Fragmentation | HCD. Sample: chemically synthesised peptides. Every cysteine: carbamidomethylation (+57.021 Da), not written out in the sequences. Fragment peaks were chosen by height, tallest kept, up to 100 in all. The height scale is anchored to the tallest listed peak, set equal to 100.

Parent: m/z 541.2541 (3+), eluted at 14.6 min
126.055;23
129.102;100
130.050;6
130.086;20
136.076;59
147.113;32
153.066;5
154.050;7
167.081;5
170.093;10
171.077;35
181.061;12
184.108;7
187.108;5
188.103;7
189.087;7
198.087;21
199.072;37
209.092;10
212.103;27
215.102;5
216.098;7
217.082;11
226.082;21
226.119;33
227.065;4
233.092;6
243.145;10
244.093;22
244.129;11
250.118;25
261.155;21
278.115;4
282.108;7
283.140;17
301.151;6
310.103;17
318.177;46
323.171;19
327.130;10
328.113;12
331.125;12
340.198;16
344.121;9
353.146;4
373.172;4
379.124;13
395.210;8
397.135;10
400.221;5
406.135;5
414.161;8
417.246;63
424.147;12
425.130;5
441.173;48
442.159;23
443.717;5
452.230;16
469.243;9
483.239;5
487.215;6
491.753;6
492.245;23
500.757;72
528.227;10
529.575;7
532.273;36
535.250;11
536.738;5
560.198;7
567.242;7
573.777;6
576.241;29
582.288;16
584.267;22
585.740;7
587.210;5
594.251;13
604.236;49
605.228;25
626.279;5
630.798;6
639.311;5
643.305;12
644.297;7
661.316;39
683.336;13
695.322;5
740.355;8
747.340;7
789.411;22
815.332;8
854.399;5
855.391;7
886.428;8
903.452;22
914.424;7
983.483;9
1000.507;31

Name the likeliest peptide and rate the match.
{"QSENYPNKEDVGNK": "high, 99%"}

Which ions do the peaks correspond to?
y1-H2O+ = 129.102; y9++ = 500.757; y4+ = 417.246; imm Y = 136.076; b5-H2O+ = 604.236; b4-H2O+ = 441.173; y3+ = 318.177; y6+ = 661.316; b2-NH3+ = 199.072; y5+ = 532.273; y1+ = 147.113; y9+ = 1000.507; internal-PN = 212.103; internal-NY-CO = 250.118; y9-NH3++ = 492.245; b4-NH3+ = 442.159; internal-EN = 244.093; internal-PNKED = 584.267; y7+ = 789.411; y8+ = 903.452; y2+ = 261.155; b2-H2O+ = 198.087; internal-EN-H2O = 226.082; y1-NH3+ = 130.086; internal-PNK = 340.198; y8++ = 452.230; y10++ = 582.288; b10-H2O++ = 594.251; internal-PNKEDV = 683.336; internal-SEN = 331.125; b3-NH3+ = 328.113; y6-H2O+ = 643.305; y2-NH3+ = 244.129; internal-SE = 217.082; precursor-H2O+++ = 535.250; b3-H2O+ = 327.130; y2-H2O+ = 243.145; y9-NH3+ = 983.483; internal-PNKE = 469.243; y8-NH3+ = 886.428; b7-H2O+ = 815.332; y7++ = 395.210; internal-PN-CO = 184.108; a2+ = 188.103; b2+ = 216.098; internal-SE-CO = 189.087; y3-NH3+ = 301.151; y9-H2O++ = 491.753; y11-NH3++ = 630.798; y10-NH3++ = 573.777; internal-NKED = 487.215; internal-DV-CO = 187.108; y12-NH3++ = 695.322; y8-NH3++ = 443.717; b9-H2O++ = 536.738; y4-NH3+ = 400.221; y11++ = 639.311; internal-DV = 215.102; internal-KED = 373.172; internal-NY = 278.115

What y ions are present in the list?
y1, y2, y3, y4, y5, y6, y7, y8, y9, y10 and y11.

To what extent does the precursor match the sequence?
Computed m/z 541.2533, giving +1.5 ppm error.

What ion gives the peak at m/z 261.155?
m/z 261.155, ion y2+, the last 2 residues (NK), charge 1+.

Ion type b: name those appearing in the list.
b2.